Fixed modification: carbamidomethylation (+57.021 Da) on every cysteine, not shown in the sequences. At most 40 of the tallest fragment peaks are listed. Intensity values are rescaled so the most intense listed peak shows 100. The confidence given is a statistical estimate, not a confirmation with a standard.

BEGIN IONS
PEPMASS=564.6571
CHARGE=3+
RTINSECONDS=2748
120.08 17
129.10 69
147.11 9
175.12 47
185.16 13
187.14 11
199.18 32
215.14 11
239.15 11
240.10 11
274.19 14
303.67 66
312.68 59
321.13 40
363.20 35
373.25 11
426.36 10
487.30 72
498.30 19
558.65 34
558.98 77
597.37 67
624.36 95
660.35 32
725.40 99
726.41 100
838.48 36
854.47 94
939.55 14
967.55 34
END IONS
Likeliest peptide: VRELVEQLTHNVVR
How sure: 0.99
Also possible: none found
Modified residues: none
Formula: C73H126N24O22
Calculated mass: 1690.9479 Da
Mass error: +1.0 ppm
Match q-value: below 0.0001
Precursor neutral mass: 1690.949 Da
What each peak is:
726.41,b6+
725.40,y6+
624.36,y5+
854.47,b7+
558.98,precursor-NH3+++
487.30,y4+
597.37,b5+
312.68,y5++
175.12,y1+
838.48,y7+
363.20,y6++
967.55,b8+
558.65,precursor-H2O+++
660.35,b11++
498.30,b4+
120.08,b2-NH3++
274.19,y2+
939.55,a8+
239.15,b2-NH3+
187.14,internal LT-CO
373.25,y3+
215.14,internal LT

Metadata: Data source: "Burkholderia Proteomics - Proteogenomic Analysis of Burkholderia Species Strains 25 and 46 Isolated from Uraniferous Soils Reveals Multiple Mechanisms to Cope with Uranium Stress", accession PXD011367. Species of origin: Burkholderia sp. H5.7(2011). Digestion: trypsin. Acquired on Q Exactive.